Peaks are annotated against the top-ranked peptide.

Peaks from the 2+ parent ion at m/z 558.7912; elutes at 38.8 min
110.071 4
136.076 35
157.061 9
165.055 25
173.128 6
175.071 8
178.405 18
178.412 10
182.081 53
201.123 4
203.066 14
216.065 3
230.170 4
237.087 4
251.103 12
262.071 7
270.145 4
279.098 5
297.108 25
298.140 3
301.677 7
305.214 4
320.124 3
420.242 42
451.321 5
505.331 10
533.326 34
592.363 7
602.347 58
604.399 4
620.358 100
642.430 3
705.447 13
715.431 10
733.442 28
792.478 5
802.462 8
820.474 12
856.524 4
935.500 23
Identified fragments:
mz,ion
182.081,y1+ +Y
297.108,y2+ +D
420.242,b1+ +[TMTpro]-D
533.326,b2+ +I
620.358,b3+ +S
733.442,b4+ +L
820.474,b5+ +S
935.500,b6+ +D
279.098,y2-H2O+
602.347,b3-H2O+
715.431,b4-H2O+
802.462,b5-H2O+
505.331,a2+
592.363,a3+
705.447,a4+
792.478,a5+
173.128,int IS-CO
175.071,int SD-CO
201.123,int IS
203.066,int SD
136.076,Imm-Y
305.214,cleaved tag
Candidate peptides:
- [TMTpro]-DISLSDY (confidence 0.99)
Modifications: a TMTpro tag on the N-terminus | Elemental formula: C43[13C]7H78N8[15N]2O18 | Bonds covered: 6 of 6 | Measured neutral mass: 1115.568 Da | Stretches of unproven order: none

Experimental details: Species sampled: Homo sapiens. Recorded for this sample: strain: HCT116; material: cell lysate; extract: soluble fraction after 48-58 °C heat gradient; multiplexed treatments: water control, O-acetyl-ADP-ribose, ADP-ribose, nicotinamide, NAD, AMP (1 mM each). Protein cleavage by trypsin. Instrument: Orbitrap Fusion Lumos; fragmentation: HCD.